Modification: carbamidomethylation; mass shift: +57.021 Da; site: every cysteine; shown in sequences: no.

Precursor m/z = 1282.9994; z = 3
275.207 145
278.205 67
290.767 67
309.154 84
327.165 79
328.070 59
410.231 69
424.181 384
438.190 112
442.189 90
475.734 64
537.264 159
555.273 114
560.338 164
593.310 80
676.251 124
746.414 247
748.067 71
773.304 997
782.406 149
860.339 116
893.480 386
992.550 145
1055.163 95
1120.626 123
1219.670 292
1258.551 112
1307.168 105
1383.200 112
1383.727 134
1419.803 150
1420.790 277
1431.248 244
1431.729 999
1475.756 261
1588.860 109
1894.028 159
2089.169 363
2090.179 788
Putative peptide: EGSVSIVGAVSPPGGDFSDPVTSATLSIVQVFWGLDKK
Confidence in the match: 0.90
Modifications: none
Formula: C174H272N42O56
Precursor error: +0.9 ppm
Protein: H(+)-transporting two-sector ATPase (MEDL_28798, A0A8S3S9G9)
Protein positions: 339-376
Protein's organism: Mytilus edulis
Observed mass: 3845.976 Da
Stretches of unproven order: E1-S11, P12-D19, P20-L26, S27-I28, G34-D36
Annotation:
* 275.207 = y(2)
* 560.338 = y(5)
* 746.414 = y(6)
* 893.480 = y(7)
* 992.550 = y(8)
* 1120.626 = y(9)
* 1219.670 = y(10)
* 1419.803 = y(12)
* 2089.169 = y(19)
* 1431.248 = y(27) 2+
* 442.189 = b(5)-H2O
* 555.273 = b(6)-H2O
* 782.406 = b(9)-H2O
* 309.154 = internal-PPGG
* 424.181 = internal-PPGGD
* 2090.179 = y(19) isotope

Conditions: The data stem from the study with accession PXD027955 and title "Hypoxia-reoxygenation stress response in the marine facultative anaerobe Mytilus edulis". The sample originates from Mytilus edulis. The sample: material: digestive gland mitochondria; extract: phosphoprotein enrichment; treatment: hypoxia-reoxygenation (10 min anoxia, 15 min reoxygenation). Proteins were digested with trypsin. Acquisition instrument: Q Exactive.